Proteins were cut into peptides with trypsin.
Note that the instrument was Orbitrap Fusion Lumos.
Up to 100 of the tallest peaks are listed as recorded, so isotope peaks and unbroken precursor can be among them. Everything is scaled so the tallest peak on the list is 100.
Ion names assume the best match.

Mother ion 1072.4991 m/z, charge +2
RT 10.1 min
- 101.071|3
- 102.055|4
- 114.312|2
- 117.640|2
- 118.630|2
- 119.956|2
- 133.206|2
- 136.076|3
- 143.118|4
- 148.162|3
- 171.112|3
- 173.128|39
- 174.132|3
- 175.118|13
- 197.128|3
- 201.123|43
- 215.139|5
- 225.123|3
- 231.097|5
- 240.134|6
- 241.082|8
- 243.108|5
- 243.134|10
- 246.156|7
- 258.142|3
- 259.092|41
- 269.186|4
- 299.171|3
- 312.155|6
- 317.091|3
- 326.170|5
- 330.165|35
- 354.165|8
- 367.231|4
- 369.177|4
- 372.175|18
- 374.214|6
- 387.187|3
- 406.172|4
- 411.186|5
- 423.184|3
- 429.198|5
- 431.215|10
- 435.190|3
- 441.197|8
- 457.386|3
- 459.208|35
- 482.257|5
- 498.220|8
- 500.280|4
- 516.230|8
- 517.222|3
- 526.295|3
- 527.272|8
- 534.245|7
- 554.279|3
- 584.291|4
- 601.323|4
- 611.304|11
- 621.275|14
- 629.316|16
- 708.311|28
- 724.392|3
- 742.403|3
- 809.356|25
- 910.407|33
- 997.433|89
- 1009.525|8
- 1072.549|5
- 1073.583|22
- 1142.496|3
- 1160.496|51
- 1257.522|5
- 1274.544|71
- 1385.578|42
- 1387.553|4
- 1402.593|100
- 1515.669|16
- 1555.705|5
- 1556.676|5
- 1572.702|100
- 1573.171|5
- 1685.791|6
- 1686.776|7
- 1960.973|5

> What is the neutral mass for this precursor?
The value is 2142.984 Da, the product of (m/z − 1.00728) and 2.

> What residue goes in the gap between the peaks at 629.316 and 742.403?
The residue mass of leucine or isoleucine (L/I) is 113.084, which matches the gap of 113.087.

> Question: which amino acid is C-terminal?
R (arginine).

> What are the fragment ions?
175.118 → y1 +R
246.156 → y2 +A
374.214 → y3 +Q
534.245 → y4 +C[+57.0215]
621.275 → y5 +S
708.311 → y6 +S
809.356 → y7 +T
910.407 → y8 +T
997.433 → y9 +S
1160.496 → y10 +Y
1274.544 → y11 +N
1402.593 → y12 +Q
1515.669 → y13 +I
1572.702 → y14 +G
1685.791 → y15 +I
201.123 → b2 +SL
330.165 → b3 +E
459.208 → b4 +E
629.316 → b6 +IG
742.403 → b7 +I
516.230 → y4-H2O
517.222 → y4-NH3
1142.496 → y10-H2O
1257.522 → y11-NH3
1385.578 → y12-NH3
312.155 → b3-H2O
441.197 → b4-H2O
554.279 → b5-H2O
611.304 → b6-H2O
724.392 → b7-H2O
173.128 → a2
431.215 → a4
143.118 → int(IG-CO)
171.112 → int(IG)
215.139 → int(LE-CO)
225.123 → int(LE-H2O)
231.097 → int(EE-CO)
241.082 → int(EE-H2O)
243.108 → int(QN)
243.134 → int(LE)
259.092 → int(EE)
299.171 → int(GIQ)
354.165 → int(LEE-H2O)
372.175 → int(LEE)
406.172 → int(QNY)
429.198 → int(EEIG)
101.071 → immonium Q
102.055 → immonium E
136.076 → immonium Y
174.132 → a2 iso1

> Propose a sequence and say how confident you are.
#1 SLEEIGIQNYSTTSSC[+57.0215]QAR	0.99

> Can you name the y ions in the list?
y1, y2, y3, y4, y5, y6, y7, y8, y9, y10, y11, y12, y13, y14 and y15.